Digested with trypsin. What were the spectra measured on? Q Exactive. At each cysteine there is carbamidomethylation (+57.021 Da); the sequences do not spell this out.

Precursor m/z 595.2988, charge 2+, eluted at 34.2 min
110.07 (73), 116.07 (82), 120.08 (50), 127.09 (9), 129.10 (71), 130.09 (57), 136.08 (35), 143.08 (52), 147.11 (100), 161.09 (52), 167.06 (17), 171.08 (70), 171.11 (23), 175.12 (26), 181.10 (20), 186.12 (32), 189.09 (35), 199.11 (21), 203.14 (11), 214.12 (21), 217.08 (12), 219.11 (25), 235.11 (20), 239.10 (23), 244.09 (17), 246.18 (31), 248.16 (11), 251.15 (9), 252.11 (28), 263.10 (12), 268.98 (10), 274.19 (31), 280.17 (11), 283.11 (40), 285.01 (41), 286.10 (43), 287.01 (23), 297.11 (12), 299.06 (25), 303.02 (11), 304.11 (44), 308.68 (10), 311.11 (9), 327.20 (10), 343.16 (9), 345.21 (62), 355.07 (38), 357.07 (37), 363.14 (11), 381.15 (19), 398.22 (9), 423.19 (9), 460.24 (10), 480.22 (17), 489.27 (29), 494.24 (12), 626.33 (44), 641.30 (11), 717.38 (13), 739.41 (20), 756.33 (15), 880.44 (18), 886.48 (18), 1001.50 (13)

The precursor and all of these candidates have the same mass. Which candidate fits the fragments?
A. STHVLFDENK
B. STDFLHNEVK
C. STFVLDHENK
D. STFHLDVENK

B, which is STDFLHNEVK.

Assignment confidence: 99%
Identified fragments: 110.07 imm. H, 120.08 imm. F, 129.10 y1-H2O, 130.09 y1-NH3, 147.11 y1, 161.09 a2, 171.08 b2-H2O, 189.09 b2, 246.18 y2, 286.10 b3-H2O, 304.11 b3, 343.16 NEV internal, 363.14 HNE-H2O internal, 381.15 HNE internal, 398.22 FLH internal, 480.22 HNEV internal, 489.27 y4, 494.24 LHNE internal, 626.33 y5, 739.41 y6, 886.48 y7, 1001.50 y8